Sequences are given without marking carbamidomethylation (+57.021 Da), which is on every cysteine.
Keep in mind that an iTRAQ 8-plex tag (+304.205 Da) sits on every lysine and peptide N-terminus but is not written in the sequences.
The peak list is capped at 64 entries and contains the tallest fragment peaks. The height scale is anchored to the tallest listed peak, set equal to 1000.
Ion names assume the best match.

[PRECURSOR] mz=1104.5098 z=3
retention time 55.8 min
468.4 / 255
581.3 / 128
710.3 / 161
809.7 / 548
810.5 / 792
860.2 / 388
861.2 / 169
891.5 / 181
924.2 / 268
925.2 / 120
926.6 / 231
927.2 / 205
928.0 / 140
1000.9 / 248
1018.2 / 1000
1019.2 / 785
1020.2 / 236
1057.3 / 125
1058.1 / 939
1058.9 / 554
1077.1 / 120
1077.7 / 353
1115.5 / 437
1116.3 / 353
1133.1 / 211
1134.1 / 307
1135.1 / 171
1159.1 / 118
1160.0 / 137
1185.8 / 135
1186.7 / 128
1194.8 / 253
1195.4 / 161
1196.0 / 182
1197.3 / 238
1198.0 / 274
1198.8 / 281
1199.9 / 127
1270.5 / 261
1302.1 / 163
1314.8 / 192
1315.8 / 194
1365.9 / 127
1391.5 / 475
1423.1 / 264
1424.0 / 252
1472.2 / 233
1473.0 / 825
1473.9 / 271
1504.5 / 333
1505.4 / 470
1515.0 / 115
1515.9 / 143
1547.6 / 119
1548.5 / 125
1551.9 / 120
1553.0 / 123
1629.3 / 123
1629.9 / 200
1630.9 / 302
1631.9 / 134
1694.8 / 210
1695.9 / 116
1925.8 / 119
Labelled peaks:
1423.1 → y23++
468.4 → b1 +Y
581.3 → b2 +L
710.3 → b3 +E
891.5 → b11++
927.2 → b12++ +A
1000.9 → b13++ +F
1058.1 → b14++ +D
1115.5 → b15++ +D
1159.1 → b16++ +S
1194.8 → b17++ +A
1185.8 → b17-H2O++
What it could be: {"YLENQTFRFDYAFDDSAPNEM[Oxidation]VYR": "90%"}
Elemental formula: C142[13C]7H211N36[15N]O47S
Calculated monoisotopic mass: 3310.5184 Da
Error: -3.3 ppm
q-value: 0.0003

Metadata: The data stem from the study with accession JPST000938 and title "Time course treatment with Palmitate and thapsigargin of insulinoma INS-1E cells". Species: Rattus rattus. Conditions of this sample: material: INS-1E insulinoma cells; strain: INS-1E. Cleaved with trypsin. Which instrument and fragmentation? LTQ Orbitrap Velos and CID. The fragment scans are low resolution (about ±0.5 m/z).